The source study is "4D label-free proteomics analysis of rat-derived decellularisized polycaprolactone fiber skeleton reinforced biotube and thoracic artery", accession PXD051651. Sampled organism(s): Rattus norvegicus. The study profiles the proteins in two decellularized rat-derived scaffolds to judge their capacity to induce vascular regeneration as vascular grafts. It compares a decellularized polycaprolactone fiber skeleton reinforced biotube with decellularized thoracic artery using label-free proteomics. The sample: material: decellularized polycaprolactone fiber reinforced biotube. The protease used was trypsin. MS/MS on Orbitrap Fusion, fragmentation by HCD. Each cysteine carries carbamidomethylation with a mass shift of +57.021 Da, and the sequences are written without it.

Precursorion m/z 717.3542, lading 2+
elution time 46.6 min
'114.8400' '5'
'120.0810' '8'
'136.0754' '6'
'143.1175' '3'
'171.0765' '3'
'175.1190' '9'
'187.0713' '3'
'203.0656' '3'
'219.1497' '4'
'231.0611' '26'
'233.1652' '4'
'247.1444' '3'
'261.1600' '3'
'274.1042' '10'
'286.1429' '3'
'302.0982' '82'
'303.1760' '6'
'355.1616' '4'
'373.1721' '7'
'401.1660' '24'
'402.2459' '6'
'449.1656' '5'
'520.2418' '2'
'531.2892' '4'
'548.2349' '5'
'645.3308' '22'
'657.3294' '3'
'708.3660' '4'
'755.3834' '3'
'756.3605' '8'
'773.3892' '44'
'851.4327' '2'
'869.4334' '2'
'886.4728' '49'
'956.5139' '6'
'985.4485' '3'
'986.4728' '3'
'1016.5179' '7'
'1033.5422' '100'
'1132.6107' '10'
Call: DDAVFLQNEVQR - secure, 99%
Elemental formula: C61H96N18O22
Theoretical neutral mass: 1432.6947 Da
Mass error: -0.6 ppm
Explained intensity: 90%
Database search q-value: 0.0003
Species: Rattus norvegicus
Observed mass: 1432.694 Da
Peak annotations: 120.08 imm. F, 175.12 y1, 187.07 internal DA, 203.07 a2, 219.15 internal VF-CO, 231.06 b2, 233.17 internal FL-CO, 247.14 internal VF, 261.16 internal FL, 274.10 a3, 302.10 b3, 303.18 y2, 373.17 a4, 401.17 b4, 402.25 y3, 520.24 a5, 531.29 y4, 548.23 b5, 645.33 y5, 755.38 y6-H2O, 756.36 y6-NH3, 773.39 y6, 886.47 y7, 1016.52 y8-NH3, 1033.54 y8, 1132.61 y9